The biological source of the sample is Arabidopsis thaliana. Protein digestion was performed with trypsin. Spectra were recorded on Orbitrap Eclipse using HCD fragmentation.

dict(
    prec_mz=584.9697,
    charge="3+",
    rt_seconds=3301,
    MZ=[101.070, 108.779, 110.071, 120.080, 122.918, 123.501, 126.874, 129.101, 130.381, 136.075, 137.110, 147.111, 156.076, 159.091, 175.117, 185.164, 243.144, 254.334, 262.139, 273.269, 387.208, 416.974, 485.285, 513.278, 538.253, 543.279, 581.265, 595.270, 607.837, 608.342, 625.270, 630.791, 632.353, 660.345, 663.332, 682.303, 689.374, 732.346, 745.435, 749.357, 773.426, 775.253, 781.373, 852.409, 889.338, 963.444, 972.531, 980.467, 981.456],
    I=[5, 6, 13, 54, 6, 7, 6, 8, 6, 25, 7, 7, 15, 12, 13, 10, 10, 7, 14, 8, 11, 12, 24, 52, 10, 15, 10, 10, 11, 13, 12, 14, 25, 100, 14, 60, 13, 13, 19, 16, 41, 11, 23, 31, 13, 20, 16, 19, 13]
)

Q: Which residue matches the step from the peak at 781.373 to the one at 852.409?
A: The gap is 71.036, which matches alanine (A), residue mass 71.037.

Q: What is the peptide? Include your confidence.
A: RVEQFIQAVGSFEDK, 99%

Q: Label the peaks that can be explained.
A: [(101.070, "imm(Q)"), (120.080, "b2-NH3 2+"), (129.101, "y1-H2O"), (147.111, "y1"), (262.139, "y2"), (485.285, "a4"), (513.278, "b4"), (538.253, "y4"), (632.353, "a5"), (660.345, "b5"), (682.303, "y6"), (745.435, "a6"), (749.357, "y13 2+"), (773.426, "b6"), (781.373, "y7"), (852.409, "y8"), (963.444, "y9-NH3"), (972.531, "b8"), (980.467, "y9")]

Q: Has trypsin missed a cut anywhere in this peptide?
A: The number of missed sites is 1: after R1.